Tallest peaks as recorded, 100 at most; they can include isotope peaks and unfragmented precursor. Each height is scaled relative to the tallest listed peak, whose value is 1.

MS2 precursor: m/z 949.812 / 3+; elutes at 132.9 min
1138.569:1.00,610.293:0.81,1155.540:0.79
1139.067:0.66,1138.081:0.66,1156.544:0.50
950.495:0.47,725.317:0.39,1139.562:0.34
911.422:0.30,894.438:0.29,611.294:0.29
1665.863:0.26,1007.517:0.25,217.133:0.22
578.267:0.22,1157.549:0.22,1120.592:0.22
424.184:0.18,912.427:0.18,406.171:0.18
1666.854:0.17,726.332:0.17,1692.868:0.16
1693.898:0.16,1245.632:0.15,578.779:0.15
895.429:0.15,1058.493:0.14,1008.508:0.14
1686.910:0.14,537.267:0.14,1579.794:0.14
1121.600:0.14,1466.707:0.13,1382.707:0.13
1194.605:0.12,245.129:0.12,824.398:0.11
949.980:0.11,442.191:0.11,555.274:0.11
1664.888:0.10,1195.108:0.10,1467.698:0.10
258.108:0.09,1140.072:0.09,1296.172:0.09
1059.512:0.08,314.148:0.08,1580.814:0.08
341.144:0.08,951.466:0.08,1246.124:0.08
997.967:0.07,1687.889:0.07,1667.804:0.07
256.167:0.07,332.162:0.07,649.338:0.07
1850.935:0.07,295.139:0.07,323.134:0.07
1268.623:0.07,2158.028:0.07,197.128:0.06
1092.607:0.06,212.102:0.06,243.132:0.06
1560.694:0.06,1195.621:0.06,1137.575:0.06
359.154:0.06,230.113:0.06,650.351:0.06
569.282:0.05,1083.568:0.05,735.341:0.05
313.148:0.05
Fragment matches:
610.29 y6
725.32 y7
824.40 y8
911.42 y9
1058.49 y10
1155.54 y11
578.27 y11^2
1268.62 y12
1138.08 y21^2
1194.61 y22^2
258.11 b3
359.15 b4
1466.71 b14
1579.79 b15
1692.87 b16
341.14 b4-H2O
442.19 b5-H2O
555.27 b6-H2O
230.11 a3
1664.89 a16
217.13 internal PF-CO
245.13 internal PF
314.15 internal PFS-H2O
332.16 internal PFS
611.29 y6 M+1
912.43 y9 M+1
1156.54 y11 M+1
1157.55 y11 M+2
1195.11 y22^2 M+1
1467.70 b14 M+1
Possible peptides:
1. EGATTLPALPRDEDLIPFSVN[Deamidated]GGSSFR (90%)
Mods: deamidation on N21
Molecular formula: C125H195N33O43
Bond coverage: 12 of 26
Protein match: CNP1-like uncharacterized domain-containing protein (Rmet_3102, Q1LIQ2)
Protein's organism: Cupriavidus metallidurans
Observed mass: 2846.414 Da
Residues whose order the peaks leave open: E1-A3, P7-D14, G22-R27

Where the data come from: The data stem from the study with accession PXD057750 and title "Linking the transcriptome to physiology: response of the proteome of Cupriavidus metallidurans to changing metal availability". The analysed material came from Cupriavidus metallidurans CH34. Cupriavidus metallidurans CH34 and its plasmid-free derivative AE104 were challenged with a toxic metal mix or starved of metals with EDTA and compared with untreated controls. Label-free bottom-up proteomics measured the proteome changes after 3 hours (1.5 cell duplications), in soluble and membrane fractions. The sample: medium: Tris-buffered mineral salt medium with sodium gluconate. The proteins underwent trypsin digestion. The instrument was Orbitrap Exploris 480, and the fragmentation method was HCD.